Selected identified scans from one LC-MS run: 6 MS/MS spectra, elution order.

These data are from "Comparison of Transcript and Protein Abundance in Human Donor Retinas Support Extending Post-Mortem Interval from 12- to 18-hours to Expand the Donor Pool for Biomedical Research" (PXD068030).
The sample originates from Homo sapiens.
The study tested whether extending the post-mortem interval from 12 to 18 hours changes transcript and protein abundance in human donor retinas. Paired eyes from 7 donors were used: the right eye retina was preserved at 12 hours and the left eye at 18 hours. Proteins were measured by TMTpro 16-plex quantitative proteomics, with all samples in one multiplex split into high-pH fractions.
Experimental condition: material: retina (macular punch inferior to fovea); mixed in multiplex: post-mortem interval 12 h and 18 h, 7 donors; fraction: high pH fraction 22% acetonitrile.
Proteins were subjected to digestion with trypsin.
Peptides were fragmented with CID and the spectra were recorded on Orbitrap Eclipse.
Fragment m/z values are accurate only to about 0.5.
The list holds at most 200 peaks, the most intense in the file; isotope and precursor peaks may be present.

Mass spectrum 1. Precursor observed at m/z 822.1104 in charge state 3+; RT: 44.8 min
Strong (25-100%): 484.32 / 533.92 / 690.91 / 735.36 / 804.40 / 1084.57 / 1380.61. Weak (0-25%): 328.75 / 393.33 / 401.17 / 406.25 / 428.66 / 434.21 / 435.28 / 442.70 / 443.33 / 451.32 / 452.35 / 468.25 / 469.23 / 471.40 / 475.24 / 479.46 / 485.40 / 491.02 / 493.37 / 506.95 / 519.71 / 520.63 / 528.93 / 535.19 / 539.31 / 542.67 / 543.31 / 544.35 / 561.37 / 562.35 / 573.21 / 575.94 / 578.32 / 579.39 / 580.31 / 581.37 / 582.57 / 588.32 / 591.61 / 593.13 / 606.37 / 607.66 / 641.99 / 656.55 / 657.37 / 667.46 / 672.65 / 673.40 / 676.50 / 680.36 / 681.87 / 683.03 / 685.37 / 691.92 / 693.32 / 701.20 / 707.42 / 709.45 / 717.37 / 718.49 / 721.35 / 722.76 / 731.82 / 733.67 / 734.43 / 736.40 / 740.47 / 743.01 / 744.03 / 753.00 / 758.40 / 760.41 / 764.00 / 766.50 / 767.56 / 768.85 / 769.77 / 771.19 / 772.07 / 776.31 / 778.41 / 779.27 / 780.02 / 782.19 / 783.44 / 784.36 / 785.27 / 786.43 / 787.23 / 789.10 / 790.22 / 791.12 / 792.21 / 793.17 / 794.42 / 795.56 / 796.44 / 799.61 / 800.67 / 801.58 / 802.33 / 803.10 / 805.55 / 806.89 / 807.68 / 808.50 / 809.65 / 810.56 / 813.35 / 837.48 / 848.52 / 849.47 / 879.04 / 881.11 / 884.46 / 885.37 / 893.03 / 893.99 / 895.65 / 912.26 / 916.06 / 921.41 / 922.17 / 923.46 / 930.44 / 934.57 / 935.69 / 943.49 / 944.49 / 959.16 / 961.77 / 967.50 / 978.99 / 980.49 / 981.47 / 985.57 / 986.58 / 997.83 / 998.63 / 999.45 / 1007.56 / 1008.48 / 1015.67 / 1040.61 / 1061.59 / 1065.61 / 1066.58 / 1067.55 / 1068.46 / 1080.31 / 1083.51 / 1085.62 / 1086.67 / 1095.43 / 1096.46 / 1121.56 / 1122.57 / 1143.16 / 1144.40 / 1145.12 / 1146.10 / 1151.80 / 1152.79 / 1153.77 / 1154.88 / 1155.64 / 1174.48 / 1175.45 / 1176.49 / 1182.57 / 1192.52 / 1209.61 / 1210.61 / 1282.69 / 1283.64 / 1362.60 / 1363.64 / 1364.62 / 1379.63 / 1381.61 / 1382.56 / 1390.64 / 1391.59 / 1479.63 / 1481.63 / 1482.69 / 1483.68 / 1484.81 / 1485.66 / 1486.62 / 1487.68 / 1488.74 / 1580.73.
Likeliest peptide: (+304.21)-THIEVTVPTSN(+0.98)GDQTQK(+304.21)
Estimated confidence: 0.98
Not ruled out: none
PTMs: a TMTpro tag on the N-terminus, deamidation on N11 and a TMTpro tag on K17
Calculated monoisotopic mass: 2463.3102 Da
Share of listed intensity explained: 46%
Order not fixed by the main ion series: T1-H2, I3-E4, P8-T9
Fragment matches:
y1: 451.32
y2: 579.39
y3: 680.36
y4: 808.50
y5: 923.46
y6: 980.49
y7: 1095.43
y8: 1182.57
y10: 1380.61
y10++: 690.91
y11++: 740.47
b2: 543.31
b4++: 393.33
b5: 884.46
b5++: 442.70
b6: 985.57
b6++: 493.37
b7: 1084.57
b7++: 542.67
b11++: 743.01
b14++: 893.03
b15++: 943.49
b16++: 1007.56
y1-NH3: 434.21
y2-H2O: 561.37
y10-H2O++: 681.87
b7-H2O: 1066.58
b7-H2O++: 533.92
y1-NH3 isotope: 435.28
y1 isotope: 452.35
b2 isotope: 544.35
y2 isotope: 580.31
y4 isotope: 809.65
b5 isotope: 885.37
y6 isotope: 981.47
b6 isotope: 986.58
b7-H2O isotope: 1067.55
b7 isotope: 1085.62
y7 isotope: 1096.46
y10 isotope: 1381.61

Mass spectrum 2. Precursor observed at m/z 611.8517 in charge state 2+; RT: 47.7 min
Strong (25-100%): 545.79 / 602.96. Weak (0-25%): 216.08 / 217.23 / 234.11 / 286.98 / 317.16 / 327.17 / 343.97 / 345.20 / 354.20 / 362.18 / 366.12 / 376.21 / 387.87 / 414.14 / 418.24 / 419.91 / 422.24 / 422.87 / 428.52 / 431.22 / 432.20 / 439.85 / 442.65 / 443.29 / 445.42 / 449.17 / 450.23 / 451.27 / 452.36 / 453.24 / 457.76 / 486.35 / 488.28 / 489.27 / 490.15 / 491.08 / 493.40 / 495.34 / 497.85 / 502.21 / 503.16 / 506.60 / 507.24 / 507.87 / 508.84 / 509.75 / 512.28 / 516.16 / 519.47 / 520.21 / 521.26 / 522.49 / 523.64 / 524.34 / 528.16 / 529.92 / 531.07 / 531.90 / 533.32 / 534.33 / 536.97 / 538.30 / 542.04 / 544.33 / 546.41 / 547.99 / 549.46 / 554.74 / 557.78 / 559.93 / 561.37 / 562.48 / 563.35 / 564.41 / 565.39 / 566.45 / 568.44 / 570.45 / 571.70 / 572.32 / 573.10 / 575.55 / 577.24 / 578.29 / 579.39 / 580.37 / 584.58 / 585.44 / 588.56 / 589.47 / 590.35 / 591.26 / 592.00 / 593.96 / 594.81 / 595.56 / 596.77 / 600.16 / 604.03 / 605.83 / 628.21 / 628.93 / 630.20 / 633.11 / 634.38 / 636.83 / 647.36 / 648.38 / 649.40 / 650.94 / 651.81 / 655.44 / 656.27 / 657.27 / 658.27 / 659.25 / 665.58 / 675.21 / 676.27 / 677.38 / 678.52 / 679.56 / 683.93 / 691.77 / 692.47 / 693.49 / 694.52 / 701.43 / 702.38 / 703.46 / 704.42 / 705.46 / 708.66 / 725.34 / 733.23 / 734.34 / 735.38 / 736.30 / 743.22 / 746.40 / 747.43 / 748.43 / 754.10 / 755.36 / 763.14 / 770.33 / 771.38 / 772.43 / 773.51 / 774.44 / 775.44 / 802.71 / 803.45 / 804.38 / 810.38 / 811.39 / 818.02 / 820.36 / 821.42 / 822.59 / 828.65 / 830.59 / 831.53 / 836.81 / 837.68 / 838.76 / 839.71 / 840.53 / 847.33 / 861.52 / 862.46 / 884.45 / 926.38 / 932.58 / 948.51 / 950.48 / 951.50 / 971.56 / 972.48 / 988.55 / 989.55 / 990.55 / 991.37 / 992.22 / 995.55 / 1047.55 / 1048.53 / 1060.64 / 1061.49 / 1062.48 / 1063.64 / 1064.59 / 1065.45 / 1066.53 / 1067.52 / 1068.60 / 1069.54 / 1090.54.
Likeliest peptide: (+304.21)-AITIASQTN
Estimated confidence: 0.99
Not ruled out: none
PTMs: a TMTpro tag on the N-terminus
Calculated monoisotopic mass: 1221.6890 Da
Share of listed intensity explained: 34%
Peptide ends: one end was not made by the enzyme
Order not fixed by the main ion series: A1-I2, T8-N9
Fragment matches:
y2: 234.11
y3: 362.18
y4: 449.17
y5: 520.21
y7: 734.34
b2: 489.27
b3: 590.35
b4: 703.46
b5: 774.44
b6: 861.52
b7: 989.55
y4-H2O: 431.22
b3-H2O: 572.32
precursor-H2O++: 602.96
y4-H2O isotope: 432.20
y4 isotope: 450.23
b2 isotope: 490.15
y5 isotope: 521.26
b4 isotope: 704.42
y7 isotope: 735.38
b5 isotope: 775.44
b6 isotope: 862.46
b7 isotope: 990.55

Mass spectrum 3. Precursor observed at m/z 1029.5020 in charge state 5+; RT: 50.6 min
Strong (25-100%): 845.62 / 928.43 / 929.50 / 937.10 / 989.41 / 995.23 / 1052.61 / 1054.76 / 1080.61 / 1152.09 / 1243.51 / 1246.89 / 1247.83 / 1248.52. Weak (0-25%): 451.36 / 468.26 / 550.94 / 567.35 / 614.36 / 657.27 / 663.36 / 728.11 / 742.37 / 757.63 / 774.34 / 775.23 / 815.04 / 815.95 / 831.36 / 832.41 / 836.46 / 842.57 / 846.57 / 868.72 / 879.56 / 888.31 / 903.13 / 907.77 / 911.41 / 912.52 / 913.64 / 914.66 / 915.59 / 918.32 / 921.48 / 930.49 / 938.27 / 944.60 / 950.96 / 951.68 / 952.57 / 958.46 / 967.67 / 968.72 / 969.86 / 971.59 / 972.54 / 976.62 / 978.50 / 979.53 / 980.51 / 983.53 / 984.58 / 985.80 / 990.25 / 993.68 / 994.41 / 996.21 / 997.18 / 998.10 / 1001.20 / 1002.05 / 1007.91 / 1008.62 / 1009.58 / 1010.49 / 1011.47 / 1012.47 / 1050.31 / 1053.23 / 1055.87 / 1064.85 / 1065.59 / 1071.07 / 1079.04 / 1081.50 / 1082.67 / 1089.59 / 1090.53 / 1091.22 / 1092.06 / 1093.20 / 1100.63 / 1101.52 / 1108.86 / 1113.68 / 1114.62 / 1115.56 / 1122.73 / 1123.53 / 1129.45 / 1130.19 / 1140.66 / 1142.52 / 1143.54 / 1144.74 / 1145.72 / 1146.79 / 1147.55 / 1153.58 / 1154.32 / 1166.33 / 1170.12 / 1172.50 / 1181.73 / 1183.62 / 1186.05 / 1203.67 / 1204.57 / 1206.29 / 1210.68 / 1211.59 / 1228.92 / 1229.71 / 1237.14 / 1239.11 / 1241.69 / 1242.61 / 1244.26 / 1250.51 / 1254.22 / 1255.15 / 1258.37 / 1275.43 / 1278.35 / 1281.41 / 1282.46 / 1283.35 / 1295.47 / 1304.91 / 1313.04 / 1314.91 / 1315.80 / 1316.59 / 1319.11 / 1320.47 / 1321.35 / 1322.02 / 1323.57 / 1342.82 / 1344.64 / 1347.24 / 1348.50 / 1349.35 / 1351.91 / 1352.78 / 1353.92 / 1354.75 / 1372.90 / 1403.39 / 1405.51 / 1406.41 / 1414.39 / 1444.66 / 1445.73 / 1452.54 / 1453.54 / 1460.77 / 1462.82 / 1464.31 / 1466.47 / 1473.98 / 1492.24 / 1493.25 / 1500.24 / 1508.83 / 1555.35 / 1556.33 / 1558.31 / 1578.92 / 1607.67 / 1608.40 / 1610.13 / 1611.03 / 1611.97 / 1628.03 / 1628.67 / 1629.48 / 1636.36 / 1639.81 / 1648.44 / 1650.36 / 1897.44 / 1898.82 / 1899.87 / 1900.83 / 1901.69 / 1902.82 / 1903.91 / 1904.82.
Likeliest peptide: (+304.21)-YVTK(+304.21)PNSDDEDDGDEK(+304.21)EDDEEDK(+304.21)DDVPGPSTGGSLR at M+1
Estimated confidence: 0.99
Not ruled out: none
PTMs: a TMTpro tag on the N-terminus, a TMTpro tag on K4, a TMTpro tag on K16 and a TMTpro tag on K23
Calculated monoisotopic mass: 5141.4703 Da
Share of listed intensity explained: 31%
Order not fixed by the main ion series: T3-K4, P5-D8, E10-D11, G13-D14, E15-D18, D19-E20, K23-D24, D25-V26, P29-R36
Fragment matches:
y8: 774.34
y9: 831.36
y10: 928.43
y12: 1142.52
y14++: 845.62
y16++: 967.67
y18++: 1089.59
y24+++: 1052.61
y25+++: 1091.22
y27+++: 1172.50
y28+++: 1210.68
y32+++: 1348.50
b1: 468.26
b2: 567.35
b4: 1100.63
b4++: 550.94
b8++: 757.63
b9++: 815.04
b11++: 937.10
b12++: 994.41
b14++: 1080.61
b18+++: 989.41
b21+++: 1113.68
b22+++: 1152.09
y8 isotope: 775.23
y9 isotope: 832.41
y10 isotope: 929.50
b4 isotope: 1101.52
y12 isotope: 1143.54

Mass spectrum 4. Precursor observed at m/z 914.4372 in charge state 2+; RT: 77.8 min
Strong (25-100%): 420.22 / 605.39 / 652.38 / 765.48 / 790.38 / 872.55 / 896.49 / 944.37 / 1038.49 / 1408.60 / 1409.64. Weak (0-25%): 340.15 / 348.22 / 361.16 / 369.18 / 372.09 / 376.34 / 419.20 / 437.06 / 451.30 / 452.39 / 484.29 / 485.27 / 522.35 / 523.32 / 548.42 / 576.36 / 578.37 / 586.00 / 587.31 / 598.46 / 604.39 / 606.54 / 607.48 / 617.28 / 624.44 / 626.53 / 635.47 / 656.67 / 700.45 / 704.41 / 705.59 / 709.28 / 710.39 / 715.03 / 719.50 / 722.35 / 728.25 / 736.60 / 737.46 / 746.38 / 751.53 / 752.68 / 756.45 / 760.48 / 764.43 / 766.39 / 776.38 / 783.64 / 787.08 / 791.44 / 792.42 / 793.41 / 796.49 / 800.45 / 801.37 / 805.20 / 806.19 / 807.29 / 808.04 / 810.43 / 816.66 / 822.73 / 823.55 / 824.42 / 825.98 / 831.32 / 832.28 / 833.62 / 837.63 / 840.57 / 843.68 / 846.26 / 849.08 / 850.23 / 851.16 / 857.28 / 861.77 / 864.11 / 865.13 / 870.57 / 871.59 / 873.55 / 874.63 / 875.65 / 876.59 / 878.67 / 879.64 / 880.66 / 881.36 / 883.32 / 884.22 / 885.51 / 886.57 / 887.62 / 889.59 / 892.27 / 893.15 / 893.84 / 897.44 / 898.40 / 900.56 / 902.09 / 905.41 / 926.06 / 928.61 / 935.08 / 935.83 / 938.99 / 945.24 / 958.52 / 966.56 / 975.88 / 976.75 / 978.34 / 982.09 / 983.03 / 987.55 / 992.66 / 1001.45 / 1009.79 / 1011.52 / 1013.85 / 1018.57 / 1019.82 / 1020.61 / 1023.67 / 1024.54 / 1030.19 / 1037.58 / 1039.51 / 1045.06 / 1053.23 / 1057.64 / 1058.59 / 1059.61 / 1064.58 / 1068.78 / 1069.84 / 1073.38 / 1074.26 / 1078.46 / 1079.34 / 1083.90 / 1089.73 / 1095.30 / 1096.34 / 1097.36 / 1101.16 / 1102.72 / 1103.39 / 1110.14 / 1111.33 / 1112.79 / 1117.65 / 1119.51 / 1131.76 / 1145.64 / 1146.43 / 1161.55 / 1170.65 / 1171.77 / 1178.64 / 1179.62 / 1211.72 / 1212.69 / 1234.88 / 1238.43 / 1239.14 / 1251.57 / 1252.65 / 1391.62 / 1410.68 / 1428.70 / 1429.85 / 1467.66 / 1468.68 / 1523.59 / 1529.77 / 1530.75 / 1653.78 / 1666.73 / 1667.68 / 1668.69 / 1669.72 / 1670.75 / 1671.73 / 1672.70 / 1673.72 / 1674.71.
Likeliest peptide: (+304.21)-N(+0.98)GTMTIDWNEWR
Estimated confidence: 0.98
Not ruled out: none
PTMs: a TMTpro tag on the N-terminus and deamidation on N1
Calculated monoisotopic mass: 1826.8582 Da
Share of listed intensity explained: 21%
Order not fixed by the main ion series: G2-T3, I6-D7, N9-E10
Fragment matches:
y2: 361.16
y4: 604.39
y5: 790.38
y8: 1119.51
y11: 1408.60
b1: 420.22
b3: 578.37
b4: 709.28
b5: 810.43
b7: 1038.49
b10: 1467.66
b11: 1653.78
y5 isotope: 791.44
b7 isotope: 1039.51
y11 isotope: 1409.64
b10 isotope: 1468.68

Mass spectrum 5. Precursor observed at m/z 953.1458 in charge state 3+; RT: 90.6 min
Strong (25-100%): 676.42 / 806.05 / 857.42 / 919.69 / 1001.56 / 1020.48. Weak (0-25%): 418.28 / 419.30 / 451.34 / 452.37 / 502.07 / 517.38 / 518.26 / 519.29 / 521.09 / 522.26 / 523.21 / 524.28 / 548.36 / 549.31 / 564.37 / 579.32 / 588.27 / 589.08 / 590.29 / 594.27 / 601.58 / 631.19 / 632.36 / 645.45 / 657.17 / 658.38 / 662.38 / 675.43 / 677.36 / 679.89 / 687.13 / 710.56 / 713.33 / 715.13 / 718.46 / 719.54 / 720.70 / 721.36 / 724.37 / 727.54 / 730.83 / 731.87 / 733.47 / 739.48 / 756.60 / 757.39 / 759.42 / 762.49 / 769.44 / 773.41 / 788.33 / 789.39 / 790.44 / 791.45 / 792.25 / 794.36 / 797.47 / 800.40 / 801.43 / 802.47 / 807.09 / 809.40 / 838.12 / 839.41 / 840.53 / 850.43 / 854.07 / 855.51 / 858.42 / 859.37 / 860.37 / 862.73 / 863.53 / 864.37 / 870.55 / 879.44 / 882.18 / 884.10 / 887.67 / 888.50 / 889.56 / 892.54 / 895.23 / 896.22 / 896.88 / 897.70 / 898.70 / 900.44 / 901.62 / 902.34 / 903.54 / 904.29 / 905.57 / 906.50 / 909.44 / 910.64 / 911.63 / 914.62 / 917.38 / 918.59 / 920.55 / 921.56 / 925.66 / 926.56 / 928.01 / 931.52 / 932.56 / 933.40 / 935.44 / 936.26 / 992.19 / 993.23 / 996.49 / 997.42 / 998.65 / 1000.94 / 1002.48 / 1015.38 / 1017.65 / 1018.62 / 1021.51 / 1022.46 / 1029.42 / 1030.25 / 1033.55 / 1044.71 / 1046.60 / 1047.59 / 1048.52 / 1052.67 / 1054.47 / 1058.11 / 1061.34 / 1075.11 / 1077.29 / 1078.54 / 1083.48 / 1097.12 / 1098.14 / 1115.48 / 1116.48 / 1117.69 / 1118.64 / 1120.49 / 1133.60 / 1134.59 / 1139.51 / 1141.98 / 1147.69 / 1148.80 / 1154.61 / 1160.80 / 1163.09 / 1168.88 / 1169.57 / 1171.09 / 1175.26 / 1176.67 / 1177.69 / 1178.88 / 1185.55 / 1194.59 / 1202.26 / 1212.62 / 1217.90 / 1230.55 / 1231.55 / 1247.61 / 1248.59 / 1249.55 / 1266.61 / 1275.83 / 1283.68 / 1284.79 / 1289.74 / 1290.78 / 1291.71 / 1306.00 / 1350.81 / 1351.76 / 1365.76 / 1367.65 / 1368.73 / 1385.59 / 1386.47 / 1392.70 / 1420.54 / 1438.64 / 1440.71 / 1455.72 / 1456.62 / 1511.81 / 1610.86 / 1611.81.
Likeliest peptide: (+304.21)-ITAQSIEELC(+47.98)AVNLYGPDAQVDR
Estimated confidence: 0.90
Not ruled out: none
PTMs: a TMTpro tag on the N-terminus and trioxidation on C10
Calculated monoisotopic mass: 2856.4136 Da
Share of listed intensity explained: 43%
Order not fixed by the main ion series: T2-Q4, S5-I6, C10-A11, P17-D18, Q20-R23
Fragment matches:
y4: 517.38
y5: 588.27
y7: 800.40
y8: 857.42
y9: 1020.48
y10: 1133.60
y11: 1247.61
b1: 418.28
b4: 718.46
b6: 918.59
b7: 1047.59
b8: 1176.67
b9: 1289.74
b11: 1511.81
b11++: 756.60
b12: 1610.86
b12++: 806.05
b13++: 862.73
b14++: 919.69
b15++: 1000.94
y8-H2O: 839.41
y11-NH3: 1230.55
b4 isotope: 719.54
y7 isotope: 801.43
y8 isotope: 858.42
y9 isotope: 1021.51
b7 isotope: 1048.52
y10 isotope: 1134.59
b8 isotope: 1177.69
y11-NH3 isotope: 1231.55
y11 isotope: 1248.59
b9 isotope: 1290.78
b12 isotope: 1611.81

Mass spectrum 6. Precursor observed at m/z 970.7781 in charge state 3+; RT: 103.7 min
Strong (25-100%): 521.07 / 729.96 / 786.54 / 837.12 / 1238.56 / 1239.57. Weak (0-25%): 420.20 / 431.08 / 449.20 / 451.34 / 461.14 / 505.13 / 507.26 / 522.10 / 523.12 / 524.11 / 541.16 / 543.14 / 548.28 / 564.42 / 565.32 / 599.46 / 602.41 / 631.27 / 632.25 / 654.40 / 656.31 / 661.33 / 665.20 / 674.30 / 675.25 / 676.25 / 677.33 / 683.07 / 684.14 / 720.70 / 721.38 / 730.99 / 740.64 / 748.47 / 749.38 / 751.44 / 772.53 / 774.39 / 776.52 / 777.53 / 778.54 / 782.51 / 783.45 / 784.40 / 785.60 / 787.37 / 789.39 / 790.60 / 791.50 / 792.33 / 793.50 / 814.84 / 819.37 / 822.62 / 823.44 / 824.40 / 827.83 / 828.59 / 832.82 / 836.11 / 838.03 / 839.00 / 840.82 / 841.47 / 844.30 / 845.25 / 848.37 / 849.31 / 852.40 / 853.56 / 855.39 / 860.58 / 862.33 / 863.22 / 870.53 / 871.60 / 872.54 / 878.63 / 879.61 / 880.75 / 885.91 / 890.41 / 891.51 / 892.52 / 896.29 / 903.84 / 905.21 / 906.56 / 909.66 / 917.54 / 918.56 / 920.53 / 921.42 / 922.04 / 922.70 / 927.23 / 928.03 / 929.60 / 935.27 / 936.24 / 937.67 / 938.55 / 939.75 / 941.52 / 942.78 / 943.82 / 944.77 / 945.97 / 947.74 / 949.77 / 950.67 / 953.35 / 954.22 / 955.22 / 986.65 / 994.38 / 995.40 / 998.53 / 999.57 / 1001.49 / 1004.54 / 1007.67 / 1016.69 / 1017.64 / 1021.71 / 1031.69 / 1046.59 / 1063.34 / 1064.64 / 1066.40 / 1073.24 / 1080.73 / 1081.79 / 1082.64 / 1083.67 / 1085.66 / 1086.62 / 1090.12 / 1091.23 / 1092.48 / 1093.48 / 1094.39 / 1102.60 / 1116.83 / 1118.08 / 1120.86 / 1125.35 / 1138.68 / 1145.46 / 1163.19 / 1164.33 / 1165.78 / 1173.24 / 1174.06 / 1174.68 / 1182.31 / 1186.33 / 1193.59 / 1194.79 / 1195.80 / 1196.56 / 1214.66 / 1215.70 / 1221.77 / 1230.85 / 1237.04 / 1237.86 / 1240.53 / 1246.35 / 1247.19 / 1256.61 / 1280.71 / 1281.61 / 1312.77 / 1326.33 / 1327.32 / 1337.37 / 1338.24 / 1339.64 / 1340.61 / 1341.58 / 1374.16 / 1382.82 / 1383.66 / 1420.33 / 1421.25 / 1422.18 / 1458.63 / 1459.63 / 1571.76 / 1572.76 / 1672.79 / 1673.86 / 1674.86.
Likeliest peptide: (+304.21)-AMFESQSEDELTPFDMSIQC(+57.02)IQ
Estimated confidence: 0.99
Not ruled out: none
PTMs: a TMTpro tag on the N-terminus and carbamidomethylation on C20
Calculated monoisotopic mass: 2909.3094 Da
Share of listed intensity explained: 38%
Peptide ends: one end was not made by the enzyme
Order not fixed by the main ion series: A1-F3, S7-E8, D9-E10, P13-M16
Fragment matches:
y3: 420.20
y4: 548.28
y5: 661.33
y6: 748.47
y10: 1238.56
y11: 1339.64
b3: 654.40
b4: 783.45
b5: 870.53
b6: 998.53
b8: 1214.66
b10: 1458.63
b10++: 729.96
b11: 1571.76
b11++: 786.54
b12: 1672.79
b12++: 837.12
b20++: 1326.33
b21++: 1382.82
b12-H2O++: 827.83
b18-H2O++: 1173.24
y6 isotope: 749.38
b4 isotope: 784.40
b6 isotope: 999.57
b8 isotope: 1215.70
y10 isotope: 1239.57
y11 isotope: 1340.61
b10 isotope: 1459.63
b11 isotope: 1572.76
b12 isotope: 1673.86